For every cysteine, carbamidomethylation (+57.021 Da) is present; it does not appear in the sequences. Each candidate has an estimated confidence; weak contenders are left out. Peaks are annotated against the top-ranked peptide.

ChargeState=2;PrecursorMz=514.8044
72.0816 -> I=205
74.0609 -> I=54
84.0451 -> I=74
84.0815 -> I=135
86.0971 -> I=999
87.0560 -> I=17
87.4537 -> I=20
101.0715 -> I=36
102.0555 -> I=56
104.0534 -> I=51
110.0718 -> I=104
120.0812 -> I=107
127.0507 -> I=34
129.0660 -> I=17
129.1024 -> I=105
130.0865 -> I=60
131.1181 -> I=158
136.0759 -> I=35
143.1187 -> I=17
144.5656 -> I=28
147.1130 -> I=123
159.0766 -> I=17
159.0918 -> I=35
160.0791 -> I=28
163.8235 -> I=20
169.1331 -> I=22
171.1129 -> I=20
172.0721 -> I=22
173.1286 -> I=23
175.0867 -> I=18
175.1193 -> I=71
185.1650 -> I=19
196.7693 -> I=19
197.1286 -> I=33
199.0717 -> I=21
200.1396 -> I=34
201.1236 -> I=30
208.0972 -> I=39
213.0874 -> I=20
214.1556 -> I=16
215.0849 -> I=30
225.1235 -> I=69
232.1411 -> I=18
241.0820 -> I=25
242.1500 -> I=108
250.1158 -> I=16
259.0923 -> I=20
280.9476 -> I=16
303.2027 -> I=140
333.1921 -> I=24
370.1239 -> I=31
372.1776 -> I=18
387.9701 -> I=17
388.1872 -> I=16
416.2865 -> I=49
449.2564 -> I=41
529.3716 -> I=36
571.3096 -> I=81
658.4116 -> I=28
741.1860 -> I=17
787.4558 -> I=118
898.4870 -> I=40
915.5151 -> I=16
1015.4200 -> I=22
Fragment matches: 147.1130 is y1+, 303.2027 is y3+, 416.2865 is y4+, 529.3716 is y5+, 658.4116 is y6+, 787.4558 is y7+, 915.5151 is y8+, 242.1500 is b2+, 129.1024 is y1-H2O+, 130.0865 is y1-NH3+, 898.4870 is y8-NH3+, 449.2564 is y8-H2O++, 225.1235 is b2-NH3+, 214.1556 is a2+, 143.1187 is internal-IG-CO, 171.1129 is internal-IG, 241.0820 is internal-EE-H2O, 259.0923 is internal-EE, 372.1776 is internal-EEL, 72.0816 is V immonium, 84.0451 is E-H2O immonium, 84.0815 is K-NH3 immonium, 86.0971 is L/I immonium, 101.0715 is Q immonium, 102.0555 is E immonium
Possible sequences:
#1 LQEELIGVK, probability 99%
Modified residues: none; Monoisotopic mass: 1027.5914 Da; Explained intensity: 65%; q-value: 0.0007; Protein: Ecotropic viral integration site 5 (evi5b, A0A8C4GFT8)

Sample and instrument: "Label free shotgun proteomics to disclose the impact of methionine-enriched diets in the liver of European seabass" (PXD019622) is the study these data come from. The sample comes from Dicentrarchus labrax. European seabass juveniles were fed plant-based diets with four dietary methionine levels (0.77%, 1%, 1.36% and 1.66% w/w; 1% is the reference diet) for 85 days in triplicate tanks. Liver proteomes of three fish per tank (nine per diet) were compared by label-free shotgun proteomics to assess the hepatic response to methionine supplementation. Conditions of this sample: material: liver; time: 85 days of feeding. Proteolytic enzyme: trypsin. Spectra from Q Exactive.